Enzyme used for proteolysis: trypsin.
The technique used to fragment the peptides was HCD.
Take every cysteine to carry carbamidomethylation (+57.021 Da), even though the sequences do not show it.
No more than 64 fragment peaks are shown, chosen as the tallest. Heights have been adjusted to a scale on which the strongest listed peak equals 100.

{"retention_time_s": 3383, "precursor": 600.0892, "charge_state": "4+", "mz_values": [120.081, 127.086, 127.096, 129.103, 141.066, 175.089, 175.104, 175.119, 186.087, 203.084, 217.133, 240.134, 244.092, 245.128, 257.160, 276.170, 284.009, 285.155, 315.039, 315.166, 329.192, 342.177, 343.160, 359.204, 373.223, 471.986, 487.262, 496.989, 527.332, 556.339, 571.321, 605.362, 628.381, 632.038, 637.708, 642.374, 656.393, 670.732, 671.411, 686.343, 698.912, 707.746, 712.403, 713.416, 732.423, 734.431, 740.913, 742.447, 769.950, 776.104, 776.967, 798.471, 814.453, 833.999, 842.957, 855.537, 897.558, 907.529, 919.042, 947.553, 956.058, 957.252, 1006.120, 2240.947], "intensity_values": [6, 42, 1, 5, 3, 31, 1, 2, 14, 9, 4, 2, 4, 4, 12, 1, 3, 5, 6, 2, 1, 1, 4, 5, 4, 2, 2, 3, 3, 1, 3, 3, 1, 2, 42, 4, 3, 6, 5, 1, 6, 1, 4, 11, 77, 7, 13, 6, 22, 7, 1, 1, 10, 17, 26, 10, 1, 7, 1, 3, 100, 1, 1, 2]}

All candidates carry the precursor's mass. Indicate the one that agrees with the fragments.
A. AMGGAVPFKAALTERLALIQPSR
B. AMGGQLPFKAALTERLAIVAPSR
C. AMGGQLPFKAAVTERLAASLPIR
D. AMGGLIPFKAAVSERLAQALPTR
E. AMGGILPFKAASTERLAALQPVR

A
How many b and y ions match? 21 for A, 11 for B, 8 for C, 7 for D and 5 for E.

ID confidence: 99%
Assignments:
120.081 Imm-F
175.089 a2
175.119 y1
186.087 internal GGA
203.084 b2
245.128 y2-NH3
276.170 internal FK
285.155 internal GGAV
342.177 y3-NH3
359.204 y3
373.223 internal PFK
487.262 y4
527.332 y9^2+
556.339 y15^3+
605.362 y16^3+
628.381 internal PFKAAL
637.708 b19^3+
642.374 y11^2+
670.732 y18^3+
698.912 y12^2+
713.416 y6
732.423 y21^3+
734.431 y13^2+
769.950 y14^2+
776.104 y22^3+
833.999 y15^2+
842.957 b17^2+
897.558 y8
907.529 y16^2+
947.553 b19-NH3^2+
956.058 b19^2+